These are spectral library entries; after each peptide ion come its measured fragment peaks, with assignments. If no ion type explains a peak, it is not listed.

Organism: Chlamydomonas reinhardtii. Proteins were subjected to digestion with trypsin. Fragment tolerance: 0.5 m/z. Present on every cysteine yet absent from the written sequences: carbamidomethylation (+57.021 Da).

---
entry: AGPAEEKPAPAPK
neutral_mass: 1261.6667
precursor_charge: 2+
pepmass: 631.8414
ions:
  - [567.85, 100, "y11²⁺"]
  - [580.35, 43, "y6"]
  - [837.51, 54, "y8"]
Assignment confidence: 99%